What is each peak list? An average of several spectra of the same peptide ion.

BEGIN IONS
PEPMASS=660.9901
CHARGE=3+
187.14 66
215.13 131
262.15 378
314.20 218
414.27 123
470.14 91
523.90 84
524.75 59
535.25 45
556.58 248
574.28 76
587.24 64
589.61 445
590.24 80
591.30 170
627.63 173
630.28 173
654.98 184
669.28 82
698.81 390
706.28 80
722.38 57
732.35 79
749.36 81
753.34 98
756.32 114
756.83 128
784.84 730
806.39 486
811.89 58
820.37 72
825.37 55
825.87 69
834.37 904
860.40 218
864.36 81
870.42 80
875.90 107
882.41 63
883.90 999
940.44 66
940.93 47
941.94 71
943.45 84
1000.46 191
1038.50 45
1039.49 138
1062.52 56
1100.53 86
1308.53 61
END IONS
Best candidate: TLVVGDHC(+57.02)VGHGSATLDSR (almost certain)
Mods: carbamidomethylation on C8 | Calculated monoisotopic mass: 1979.9483 Da | Share of listed intensity explained: 80% | Residues the ladder does not order: S13-A14, T15-D17, S18-R19
Ion assignments:
- 187.14: a2
- 215.13: b2
- 262.15: y2
- 314.20: b3
- 470.14: GDHC(+57.02) internal
- 556.58: y16^3
- 574.28: y5-NH3
- 589.61: y17^3
- 591.30: y5
- 630.28: y12^2
- 654.98: parent-H2O^3
- 698.81: y13^2
- 722.38: b7
- 732.35: y7-NH3
- 749.36: y7
- 756.32: y14^2
- 756.83: y14^2 isotope
- 784.84: y15^2
- 806.39: y8
- 825.37: y16-H2O^2
- 825.87: y16-NH3^2
- 834.37: y16^2
- 860.40: b17^2
- 882.41: b8
- 883.90: y17^2
- 940.44: y18^2
- 940.93: y18^2 isotope
- 943.45: y9
- 1000.46: y10
- 1038.50: b10

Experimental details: Origin (species): Zea mays. Fragmentation was done with CID.